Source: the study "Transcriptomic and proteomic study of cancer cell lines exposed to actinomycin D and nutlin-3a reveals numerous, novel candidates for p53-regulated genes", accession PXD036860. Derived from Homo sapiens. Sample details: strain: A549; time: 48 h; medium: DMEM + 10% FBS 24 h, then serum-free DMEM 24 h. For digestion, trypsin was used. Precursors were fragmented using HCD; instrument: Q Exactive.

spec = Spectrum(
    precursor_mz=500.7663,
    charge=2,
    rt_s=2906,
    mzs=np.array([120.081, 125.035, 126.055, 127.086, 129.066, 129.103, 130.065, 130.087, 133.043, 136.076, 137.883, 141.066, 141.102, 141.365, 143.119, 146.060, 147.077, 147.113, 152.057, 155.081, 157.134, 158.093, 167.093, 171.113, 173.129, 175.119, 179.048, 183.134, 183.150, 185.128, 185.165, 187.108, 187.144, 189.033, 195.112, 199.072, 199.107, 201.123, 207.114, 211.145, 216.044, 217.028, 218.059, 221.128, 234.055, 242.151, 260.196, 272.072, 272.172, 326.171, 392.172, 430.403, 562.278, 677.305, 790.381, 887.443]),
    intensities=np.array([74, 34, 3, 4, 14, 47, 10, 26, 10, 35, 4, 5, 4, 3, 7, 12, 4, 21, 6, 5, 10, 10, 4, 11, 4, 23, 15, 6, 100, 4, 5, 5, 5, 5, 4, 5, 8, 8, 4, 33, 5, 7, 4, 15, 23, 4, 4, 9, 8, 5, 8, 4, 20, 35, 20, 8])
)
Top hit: IPLN[+0.9840]GLGC[+57.0215]R
Assignment confidence: 99%
Alternatives: nothing close
Molecular formula: C42H73N13O13S
Bonds covered: 6 of 8
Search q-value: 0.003
Measured neutral mass: 999.518 Da
Explained peaks: C(cam) immonium at 133.04 | y1-17 at 158.09 | y1 at 175.12 | a2 at 183.15 | b2 at 211.15 | int PLN[+0.9840] at 326.17 | y3 at 392.17 | y5 at 562.28 | y6 at 677.31 | y8 at 887.44